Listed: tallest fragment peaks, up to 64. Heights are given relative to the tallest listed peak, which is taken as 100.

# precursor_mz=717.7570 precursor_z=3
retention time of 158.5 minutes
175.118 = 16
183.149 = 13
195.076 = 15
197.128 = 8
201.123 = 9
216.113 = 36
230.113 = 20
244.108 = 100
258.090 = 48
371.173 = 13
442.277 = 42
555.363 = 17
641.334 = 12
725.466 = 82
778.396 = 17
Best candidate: TQPLTISAILM[+15.9949]QIAVLPIGR, probability 0.90
Modified residues: oxidation on M11
Molecular formula: C97H171N25O27S
Calculated monoisotopic mass: 2150.2497 Da
Backbone bonds with an ion: 5 of 19
Order taken from the database: T1-Q2, P3-I13, A14-V15, P17-G19
What each peak is: y1 (175.118), b2 (230.113), y4 (442.277), y5 (555.363), y7 (725.466)

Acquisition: Taxon: Glycine max. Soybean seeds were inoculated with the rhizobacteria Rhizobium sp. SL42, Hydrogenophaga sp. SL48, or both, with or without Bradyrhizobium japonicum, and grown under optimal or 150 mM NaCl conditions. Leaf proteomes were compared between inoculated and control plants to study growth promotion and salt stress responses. Experimental condition: material: leaf; setting: growth chamber, vermiculite; time: 28 days after planting. Protease used: trypsin. Mass spectrometer: Q Exactive HF.